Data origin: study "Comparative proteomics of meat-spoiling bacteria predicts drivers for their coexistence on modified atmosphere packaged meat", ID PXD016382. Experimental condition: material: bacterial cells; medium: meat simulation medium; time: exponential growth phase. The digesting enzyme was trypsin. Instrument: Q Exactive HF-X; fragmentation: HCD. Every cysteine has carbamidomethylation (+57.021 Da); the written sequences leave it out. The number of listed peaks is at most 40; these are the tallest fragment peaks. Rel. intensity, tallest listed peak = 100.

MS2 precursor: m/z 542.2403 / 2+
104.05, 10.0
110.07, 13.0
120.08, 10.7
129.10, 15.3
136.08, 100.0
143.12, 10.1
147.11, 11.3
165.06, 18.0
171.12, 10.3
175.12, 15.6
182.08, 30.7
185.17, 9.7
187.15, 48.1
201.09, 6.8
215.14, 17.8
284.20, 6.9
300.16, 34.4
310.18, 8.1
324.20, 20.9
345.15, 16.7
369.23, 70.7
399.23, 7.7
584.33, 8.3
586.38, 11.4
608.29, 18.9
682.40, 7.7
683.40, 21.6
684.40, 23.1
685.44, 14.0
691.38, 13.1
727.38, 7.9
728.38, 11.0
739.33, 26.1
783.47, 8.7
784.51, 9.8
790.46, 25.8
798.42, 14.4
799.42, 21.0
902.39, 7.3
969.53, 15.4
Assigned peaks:
182.08  y1
345.15  y2
608.29  b6
739.33  b7
902.39  b8
104.05  immonium M
110.07  immonium H
136.08  immonium Y
First choice: GQHDGLMYY (prob. 60%) / other (prob. 40%)
Observed mass: 1082.466 Da